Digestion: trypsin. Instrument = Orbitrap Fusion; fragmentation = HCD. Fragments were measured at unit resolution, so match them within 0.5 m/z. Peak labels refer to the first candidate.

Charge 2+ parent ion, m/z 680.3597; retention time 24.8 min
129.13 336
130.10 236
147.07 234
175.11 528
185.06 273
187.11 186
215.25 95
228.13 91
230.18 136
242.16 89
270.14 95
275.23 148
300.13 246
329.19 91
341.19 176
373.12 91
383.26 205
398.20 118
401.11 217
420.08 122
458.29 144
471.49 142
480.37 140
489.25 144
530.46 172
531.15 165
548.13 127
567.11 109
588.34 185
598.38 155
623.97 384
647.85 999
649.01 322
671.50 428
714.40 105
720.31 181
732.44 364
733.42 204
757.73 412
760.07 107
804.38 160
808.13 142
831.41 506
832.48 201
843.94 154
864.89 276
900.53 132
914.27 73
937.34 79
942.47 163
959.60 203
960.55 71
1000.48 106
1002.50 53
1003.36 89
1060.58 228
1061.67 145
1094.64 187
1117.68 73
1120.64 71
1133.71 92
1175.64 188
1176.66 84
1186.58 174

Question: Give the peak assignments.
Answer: y1 +K (147.07) | y2 +K (275.23) | y4 +TL (489.25) | y6 +QD (732.44) | y7 +V (831.41) | y8 +Q (959.60) | y8^2 (480.37) | y9 +T (1060.58) | y10 +D (1175.64) | y10^2 (588.34) | y11^2 +A (623.97) | b2 +[Acetyl]-AA (185.06) | b3 +D (300.13) | b4 +T (401.11) | y1-H2O (129.13) | y6-H2O (714.40) | y8-NH3 (942.47) | a4 (373.12) | precursor-H2O^2 (671.50) | y6 13C (733.42) | y7 13C (832.48) | y8 13C (960.55) | y9 13C (1061.67) | y10 13C (1176.66)

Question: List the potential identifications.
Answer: [Acetyl]-AADTQVQDTLKK, probability 99%

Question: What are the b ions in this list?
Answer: b2, b3 and b4.